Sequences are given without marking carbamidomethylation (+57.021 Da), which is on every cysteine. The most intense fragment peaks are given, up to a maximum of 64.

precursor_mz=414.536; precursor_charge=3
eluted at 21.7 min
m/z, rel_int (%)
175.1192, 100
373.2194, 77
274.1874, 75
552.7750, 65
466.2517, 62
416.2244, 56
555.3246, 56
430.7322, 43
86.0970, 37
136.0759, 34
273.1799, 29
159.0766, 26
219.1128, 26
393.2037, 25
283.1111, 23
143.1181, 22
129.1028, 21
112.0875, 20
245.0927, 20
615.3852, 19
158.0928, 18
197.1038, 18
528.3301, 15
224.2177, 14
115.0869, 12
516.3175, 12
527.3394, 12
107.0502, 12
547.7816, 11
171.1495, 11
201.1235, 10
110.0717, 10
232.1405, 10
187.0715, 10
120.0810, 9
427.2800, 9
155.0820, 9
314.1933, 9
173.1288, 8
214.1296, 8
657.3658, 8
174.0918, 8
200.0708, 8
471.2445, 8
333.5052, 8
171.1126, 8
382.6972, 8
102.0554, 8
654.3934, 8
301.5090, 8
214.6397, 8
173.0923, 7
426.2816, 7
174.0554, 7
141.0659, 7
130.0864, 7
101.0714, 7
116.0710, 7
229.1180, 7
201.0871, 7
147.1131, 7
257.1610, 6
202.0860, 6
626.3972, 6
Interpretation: M(+15.99)YADAETIRR, probability 0.99
Modifications: oxidation on M1; Formula: C51H84N16O18S; Calculated mass: 1240.5870 Da; Share of listed intensity explained: 44%; Bonds covered: 6 of 9; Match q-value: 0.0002; Precursor neutral mass: 1240.586 Da; Residues the ladder does not order: A5-E6, T7-R9
Fragment ions:
86.0970  imm. L/I
102.0554  imm. E
112.0875  imm. R-NH3
136.0759  imm. Y
158.0928  y(1)-NH3
175.1192  y(1)
273.1799  y(4) 2+
283.1111  a(2)
314.1933  y(2)-NH3
373.2194  y(6) 2+
393.2037  precursor-CH4SO 3+
427.2800  y(3)-NH3
430.7322  y(7) 2+
466.2517  y(8) 2+
527.3394  y(4)-H2O
528.3301  y(4)-NH3
547.7816  y(9) 2+
657.3658  y(5)-NH3

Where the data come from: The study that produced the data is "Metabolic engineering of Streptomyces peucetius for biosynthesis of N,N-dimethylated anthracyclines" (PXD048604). The sample originates from Streptomyces peucetius subsp. caesius. The digesting enzyme was trypsin. Recorded with HCD fragmentation (instrument: Q Exactive HF).